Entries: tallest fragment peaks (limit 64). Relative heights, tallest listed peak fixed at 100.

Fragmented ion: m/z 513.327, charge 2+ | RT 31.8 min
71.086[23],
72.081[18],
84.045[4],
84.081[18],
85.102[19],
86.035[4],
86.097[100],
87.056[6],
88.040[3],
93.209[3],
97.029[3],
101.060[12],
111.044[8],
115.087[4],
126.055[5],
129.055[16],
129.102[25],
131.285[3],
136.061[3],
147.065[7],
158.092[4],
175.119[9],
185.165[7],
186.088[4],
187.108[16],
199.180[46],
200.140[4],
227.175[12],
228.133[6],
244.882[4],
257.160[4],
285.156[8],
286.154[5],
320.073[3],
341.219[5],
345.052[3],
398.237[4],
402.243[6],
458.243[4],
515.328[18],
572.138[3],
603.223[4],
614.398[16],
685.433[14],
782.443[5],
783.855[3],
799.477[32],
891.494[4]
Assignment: LLNAVIVQR - confident, 99%
Modifications: none; Calculated monoisotopic mass: 1024.6393 Da; Matched intensity: 61%; Neutral mass: 1024.639 Da; Residues the ladder does not order: V7-Q8
Explained peaks:
72.081 immonium V
84.045 immonium Q-NH3
86.097 immonium L/I
87.056 immonium N
158.092 y1-NH3
175.119 y1
186.088 int. NA
199.180 a2
200.140 int. LN-CO
227.175 b2
228.133 int. LN
285.156 int. NAV
286.154 y2-NH3
341.219 b3
398.237 int. LNAV
402.243 y3
515.328 y4
614.398 y5
685.433 y6
782.443 y7-NH3
799.477 y7

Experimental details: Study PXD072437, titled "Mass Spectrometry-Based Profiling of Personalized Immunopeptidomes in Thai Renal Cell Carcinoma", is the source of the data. Species sampled: Homo sapiens. The sample: material: kidney tumour tissue; clinical group: renal cell carcinoma; extract: HLA class I immunopeptides (W6/32 immunoprecipitation); fraction: 3. The peptides were analyzed without enzymatic digestion. Acquisition was done on Q Exactive HF.